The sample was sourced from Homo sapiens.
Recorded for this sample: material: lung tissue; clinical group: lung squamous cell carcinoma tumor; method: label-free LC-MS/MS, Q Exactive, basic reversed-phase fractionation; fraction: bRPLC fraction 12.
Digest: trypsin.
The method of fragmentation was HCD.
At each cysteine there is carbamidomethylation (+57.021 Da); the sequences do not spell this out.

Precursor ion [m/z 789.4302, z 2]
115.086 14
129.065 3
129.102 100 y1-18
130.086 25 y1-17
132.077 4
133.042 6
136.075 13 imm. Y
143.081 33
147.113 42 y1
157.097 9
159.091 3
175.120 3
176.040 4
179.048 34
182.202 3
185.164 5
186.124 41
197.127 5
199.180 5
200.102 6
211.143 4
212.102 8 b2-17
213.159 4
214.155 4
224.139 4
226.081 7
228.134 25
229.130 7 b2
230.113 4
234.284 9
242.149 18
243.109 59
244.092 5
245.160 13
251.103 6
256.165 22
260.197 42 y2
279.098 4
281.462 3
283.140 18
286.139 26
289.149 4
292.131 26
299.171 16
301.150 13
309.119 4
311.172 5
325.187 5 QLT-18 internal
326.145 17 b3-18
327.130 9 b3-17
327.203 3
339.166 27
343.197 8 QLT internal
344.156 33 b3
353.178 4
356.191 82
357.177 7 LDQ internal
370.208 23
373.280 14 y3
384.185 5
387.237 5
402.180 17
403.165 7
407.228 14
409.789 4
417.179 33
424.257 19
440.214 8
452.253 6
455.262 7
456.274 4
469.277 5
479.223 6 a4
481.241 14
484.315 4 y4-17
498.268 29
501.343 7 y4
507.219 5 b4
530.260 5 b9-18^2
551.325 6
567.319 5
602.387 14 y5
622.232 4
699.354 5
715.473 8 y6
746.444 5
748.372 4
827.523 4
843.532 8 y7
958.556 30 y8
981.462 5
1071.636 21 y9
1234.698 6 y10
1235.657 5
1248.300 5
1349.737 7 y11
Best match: [Carbamyl]-GKDYLDQLTQILK (secure, 99%)
Precursor mass error: -0.1 ppm | Bond coverage: 11 of 12 | Taxon: Homo sapiens | Precursor neutral mass: 1576.846 Da | Residues the ladder does not order: G1-K2